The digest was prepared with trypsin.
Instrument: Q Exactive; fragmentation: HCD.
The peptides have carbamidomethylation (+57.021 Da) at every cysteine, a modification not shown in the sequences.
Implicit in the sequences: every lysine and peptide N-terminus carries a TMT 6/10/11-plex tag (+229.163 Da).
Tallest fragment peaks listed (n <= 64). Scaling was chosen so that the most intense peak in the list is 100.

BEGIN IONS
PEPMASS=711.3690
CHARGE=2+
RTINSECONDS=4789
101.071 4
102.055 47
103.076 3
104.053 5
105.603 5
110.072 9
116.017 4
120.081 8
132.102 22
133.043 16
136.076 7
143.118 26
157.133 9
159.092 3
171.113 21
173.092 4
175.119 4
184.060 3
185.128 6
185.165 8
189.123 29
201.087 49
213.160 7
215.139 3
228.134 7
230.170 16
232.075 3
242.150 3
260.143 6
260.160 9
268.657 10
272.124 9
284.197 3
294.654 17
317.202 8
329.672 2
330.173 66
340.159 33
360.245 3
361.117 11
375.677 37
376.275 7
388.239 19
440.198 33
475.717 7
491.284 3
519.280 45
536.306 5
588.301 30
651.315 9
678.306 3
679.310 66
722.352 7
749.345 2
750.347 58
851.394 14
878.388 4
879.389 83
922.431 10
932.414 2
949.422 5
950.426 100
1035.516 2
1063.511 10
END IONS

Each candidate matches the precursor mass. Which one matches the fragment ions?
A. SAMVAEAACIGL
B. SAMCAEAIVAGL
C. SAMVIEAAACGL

Answer B: SAMCAEAIVAGL. Count of matched b and y ions: 5 for A, 11 for B and 5 for C.

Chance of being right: 0.99
What each peak is: 102.055 [imm(E)], 104.053 [imm(M)], 132.102 [y1], 133.043 [imm(C(cam))], 157.133 [internal AI-CO], 171.113 [y2-H2O], 173.092 [internal AE-CO], 185.128 [internal AI], 185.165 [internal IV-CO], 189.123 [y2], 201.087 [internal AE], 213.160 [internal IV], 228.134 [internal VAG], 230.170 [tag ion], 232.075 [internal CA], 242.150 [y3-H2O], 260.160 [y3], 272.124 [internal AEA], 284.197 [internal AIV], 317.202 [b1], 360.245 [a2], 361.117 [internal CAE], 388.239 [b2], 491.284 [a3], 519.280 [b3], 651.315 [a4], 679.310 [b4], 722.352 [a5], 750.347 [b5], 851.394 [a6], 879.389 [b6], 922.431 [a7], 932.414 [b7-H2O], 950.426 [b7], 1035.516 [a8], 1063.511 [b8]